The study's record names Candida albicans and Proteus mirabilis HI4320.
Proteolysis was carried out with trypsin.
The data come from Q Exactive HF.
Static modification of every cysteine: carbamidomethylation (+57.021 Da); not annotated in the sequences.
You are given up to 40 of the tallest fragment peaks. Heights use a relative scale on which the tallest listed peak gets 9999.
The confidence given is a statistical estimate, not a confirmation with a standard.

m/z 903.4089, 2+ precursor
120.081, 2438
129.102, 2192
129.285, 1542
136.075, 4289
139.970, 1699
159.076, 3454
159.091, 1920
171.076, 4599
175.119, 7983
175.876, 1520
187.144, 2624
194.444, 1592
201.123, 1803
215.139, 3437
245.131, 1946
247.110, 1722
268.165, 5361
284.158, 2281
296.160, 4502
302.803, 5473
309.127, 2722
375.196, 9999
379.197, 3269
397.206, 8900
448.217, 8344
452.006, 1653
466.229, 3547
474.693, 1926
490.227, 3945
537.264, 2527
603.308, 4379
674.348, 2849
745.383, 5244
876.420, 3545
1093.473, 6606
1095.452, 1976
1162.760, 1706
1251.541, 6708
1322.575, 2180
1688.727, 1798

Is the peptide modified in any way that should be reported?
Yes. To be listed: cyclisation to pyroglutamate on the N-terminus.

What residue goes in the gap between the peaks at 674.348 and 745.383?
Observed difference: 71.035. Matching residue: alanine (A). Residue mass: 71.037.

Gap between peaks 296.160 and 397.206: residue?
The residue matching the gap of 101.046 is threonine (T), residue mass 101.048.

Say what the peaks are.
y(1) +R 175.12 | y(3) +AE 375.20 | y(4) +D 490.23 | y(5) +L 603.31 | y(6) +A 674.35 | y(7) +A 745.38 | y(8) +M 876.42 | y(10) +GC 1093.47 | y(12) +GT 1251.54 | y(13) +A 1322.58 | b(3) +[-17.0265]-QAI 296.16 | b(4) +T 397.21 | b(4)-H2O 379.20 | b(5)-H2O 466.23 | b(6)-H2O 537.26 | a(3) 268.17 | SA internal 159.08 | IT-CO internal 187.14 | IT internal 215.14

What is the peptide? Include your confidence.
[-17.0265]-QAITSAGTGCMAALDAER
Conf.: very high, 99%

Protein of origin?
Thioredoxin reductase (trxB, B4EV88, Proteus mirabilis), residues 294 to 311.

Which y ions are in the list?
y1, y3, y4, y5, y6, y7, y8, y10, y12 and y13.

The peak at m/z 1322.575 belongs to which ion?
m/z 1322.575 corresponds to y(13), i.e. the last 13 residues (AGTGCMAALDAER), charge 1+.

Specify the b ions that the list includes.
b3 and b4.